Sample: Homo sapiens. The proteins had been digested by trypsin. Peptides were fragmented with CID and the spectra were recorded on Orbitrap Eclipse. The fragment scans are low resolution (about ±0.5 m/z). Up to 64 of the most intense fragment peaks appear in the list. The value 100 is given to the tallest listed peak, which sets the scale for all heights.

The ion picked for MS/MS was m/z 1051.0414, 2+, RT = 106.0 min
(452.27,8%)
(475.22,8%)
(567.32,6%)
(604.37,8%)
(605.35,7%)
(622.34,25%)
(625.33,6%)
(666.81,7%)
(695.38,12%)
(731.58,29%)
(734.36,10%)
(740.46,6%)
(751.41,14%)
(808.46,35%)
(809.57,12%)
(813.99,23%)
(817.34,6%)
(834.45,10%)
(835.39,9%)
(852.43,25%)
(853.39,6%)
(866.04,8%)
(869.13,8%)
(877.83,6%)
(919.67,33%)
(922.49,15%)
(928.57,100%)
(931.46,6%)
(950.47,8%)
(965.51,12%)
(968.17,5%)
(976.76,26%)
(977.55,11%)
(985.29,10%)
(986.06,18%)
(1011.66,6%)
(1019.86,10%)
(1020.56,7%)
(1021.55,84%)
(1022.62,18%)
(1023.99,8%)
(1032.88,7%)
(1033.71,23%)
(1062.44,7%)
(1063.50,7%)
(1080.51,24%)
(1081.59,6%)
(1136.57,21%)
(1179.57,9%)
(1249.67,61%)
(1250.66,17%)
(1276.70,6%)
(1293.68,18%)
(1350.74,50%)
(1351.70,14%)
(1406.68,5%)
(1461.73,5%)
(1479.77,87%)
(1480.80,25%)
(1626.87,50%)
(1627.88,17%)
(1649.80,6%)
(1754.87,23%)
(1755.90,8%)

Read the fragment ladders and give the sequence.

For precursor m/z 1051.0414 and charge 2+: neutral mass 2100.068 Da.

Series: y; read from: C-terminus; start: water plus a proton (19.018):
y? 475.22: +456.20 = unidentified residues
y? 622.34: +147.12 = F
y? 751.41: +129.07 = E
y? 852.43: +101.02 = T
y? 965.51: +113.08 = L/I
y? 1080.51: +115.00 = D
y? 1179.57: +99.06 = V
y? 1293.68: +114.11 = N
y? 1406.68: +113.00 = L/I
y? 1649.80: +243.12 = a gap consistent with D + Q, or E + N, or G + W, or R + S
The whole peptide (MH+) lies 451.28 above the last y ion, matching F with the terminal +304.21

b series, read from the N-terminus, beginning at a proton (1.007):
b1 452.27: +451.26 = F with the terminal +304.21
b2 567.32: +115.05 = D
b? 695.38: +128.06 = a gap consistent with Q, or A + G
b? 808.46: +113.08 = L/I
b? 922.49: +114.03 = N
b? 1021.55: +99.06 = V
b? 1136.57: +115.02 = D
b? 1249.67: +113.10 = L/I
b? 1350.74: +101.07 = T
b? 1479.77: +129.03 = E
b? 1626.87: +147.10 = F
b? 1754.87: +128.00 = Q
Between the last b ion and the whole peptide (MH+ - H2O): 328.19 = unidentified residues

These steps get as far as [TMTpro]-FD<128.06>LNVDLTEFQ<328.19>, leaving the gaps open. L is written for L/I.

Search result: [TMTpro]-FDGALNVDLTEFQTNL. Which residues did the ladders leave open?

128.06 Da is GA, whose residues add up to 128.059.
328.19 Da is TNL, whose residues add up to 328.175.
Whole peptide: calculated 2100.070 Da, measured 2100.068.

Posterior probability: 99%
What each peak is: b1 at 452.27 | y4 at 475.22 | b2 at 567.32 | y5-H2O at 604.37 | y5 at 622.34 | b4 at 695.38 | y6-NH3 at 734.36 | y6 at 751.41 | b5 at 808.46 | b5 M+1 at 809.57 | y7-H2O at 834.45 | y7 at 852.43 | y7 M+1 at 853.39 | b6 at 922.49 | y8 at 965.51 | b7 at 1021.55 | b7 M+1 at 1022.62 | y9-H2O at 1062.44 | y9-NH3 at 1063.50 | y9 at 1080.51 | y9 M+1 at 1081.59 | b8 at 1136.57 | y10 at 1179.57 | b9 at 1249.67 | b9 M+1 at 1250.66 | y11-NH3 at 1276.70 | y11 at 1293.68 | b10 at 1350.74 | b10 M+1 at 1351.70 | y12 at 1406.68 | b11-H2O at 1461.73 | b11 at 1479.77 | b11 M+1 at 1480.80 | b12 at 1626.87 | b12 M+1 at 1627.88 | y15 at 1649.80 | b13 at 1754.87 | b13 M+1 at 1755.90